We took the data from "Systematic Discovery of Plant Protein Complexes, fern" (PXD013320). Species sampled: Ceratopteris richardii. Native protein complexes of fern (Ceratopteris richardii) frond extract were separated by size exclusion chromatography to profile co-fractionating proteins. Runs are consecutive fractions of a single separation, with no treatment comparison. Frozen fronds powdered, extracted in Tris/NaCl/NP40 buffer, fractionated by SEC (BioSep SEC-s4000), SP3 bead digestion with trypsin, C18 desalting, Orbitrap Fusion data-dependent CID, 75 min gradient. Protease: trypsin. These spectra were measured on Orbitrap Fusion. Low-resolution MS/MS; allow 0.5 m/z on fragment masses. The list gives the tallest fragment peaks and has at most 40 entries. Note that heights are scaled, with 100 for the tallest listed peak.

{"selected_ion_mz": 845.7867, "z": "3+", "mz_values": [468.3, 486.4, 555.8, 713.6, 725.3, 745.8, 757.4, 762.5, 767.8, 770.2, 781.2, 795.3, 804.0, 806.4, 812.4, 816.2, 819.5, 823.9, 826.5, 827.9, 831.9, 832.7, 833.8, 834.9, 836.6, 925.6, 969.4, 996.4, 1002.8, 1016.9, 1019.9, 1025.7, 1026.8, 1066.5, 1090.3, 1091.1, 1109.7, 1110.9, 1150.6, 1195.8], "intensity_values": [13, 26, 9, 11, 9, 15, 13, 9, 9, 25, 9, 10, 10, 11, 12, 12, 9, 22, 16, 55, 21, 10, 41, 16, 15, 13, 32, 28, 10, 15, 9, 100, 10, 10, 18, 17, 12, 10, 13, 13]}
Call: FSEELAHGAN[Deamidated]AGLQIAVNLLEPIK 60%; alternatively FSEELAHGANAGLQ[Deamidated]IAVNLLEPIK 20%; alternatively another sequence or form 20%
Measured neutral mass: 2534.338 Da
Peak identities, taking the likeliest candidate: 468.3 y4-H2O, 486.4 y4, 826.5 y7, 925.6 y8, 969.4 b19++, 1025.7 b20++, 1090.3 b21++, 1109.7 y10, 1110.9 y10 isotope